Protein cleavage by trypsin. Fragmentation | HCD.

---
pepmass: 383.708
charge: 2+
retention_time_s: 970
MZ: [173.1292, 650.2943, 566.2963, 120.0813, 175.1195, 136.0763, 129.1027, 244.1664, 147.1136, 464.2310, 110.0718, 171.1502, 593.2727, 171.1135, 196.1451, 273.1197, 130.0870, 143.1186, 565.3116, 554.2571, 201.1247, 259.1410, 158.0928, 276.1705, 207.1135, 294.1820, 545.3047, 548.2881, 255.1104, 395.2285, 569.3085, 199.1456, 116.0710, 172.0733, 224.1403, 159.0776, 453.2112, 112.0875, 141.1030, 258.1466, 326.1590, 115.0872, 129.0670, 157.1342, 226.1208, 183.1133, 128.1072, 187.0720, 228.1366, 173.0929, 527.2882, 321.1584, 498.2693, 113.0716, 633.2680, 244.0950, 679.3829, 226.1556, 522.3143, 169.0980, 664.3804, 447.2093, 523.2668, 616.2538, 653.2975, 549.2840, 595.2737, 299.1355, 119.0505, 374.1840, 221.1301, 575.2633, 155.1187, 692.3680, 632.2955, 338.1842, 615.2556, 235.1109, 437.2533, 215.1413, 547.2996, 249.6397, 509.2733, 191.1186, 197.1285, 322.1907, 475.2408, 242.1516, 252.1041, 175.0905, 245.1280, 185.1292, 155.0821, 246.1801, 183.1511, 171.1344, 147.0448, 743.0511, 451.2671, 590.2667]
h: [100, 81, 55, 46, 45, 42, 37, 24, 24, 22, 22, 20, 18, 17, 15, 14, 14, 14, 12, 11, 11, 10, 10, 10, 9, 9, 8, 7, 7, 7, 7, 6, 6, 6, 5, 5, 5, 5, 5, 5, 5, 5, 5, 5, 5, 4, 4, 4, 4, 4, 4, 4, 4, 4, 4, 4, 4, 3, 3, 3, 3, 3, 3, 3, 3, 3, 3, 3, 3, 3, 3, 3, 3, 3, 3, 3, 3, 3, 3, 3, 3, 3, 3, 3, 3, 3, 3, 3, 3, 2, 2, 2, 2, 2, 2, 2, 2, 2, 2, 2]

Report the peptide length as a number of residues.
7 residues in total.

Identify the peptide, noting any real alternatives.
{"SLGNTFK": "99%"}

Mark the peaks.
173.1292: a2, 566.2963: y5, 120.0813: imm. F, 129.1027: y1-H2O, 147.1136: y1, 273.1197: internal GNT, 130.0870: y1-NH3, 201.1247: b2, 276.1705: y2-H2O, 294.1820: y2, 548.2881: y5-H2O, 255.1104: internal GNT-H2O, 395.2285: y3, 258.1466: b3, 183.1133: b2-H2O, 679.3829: y6, 509.2733: y4

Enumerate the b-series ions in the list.
b2 and b3.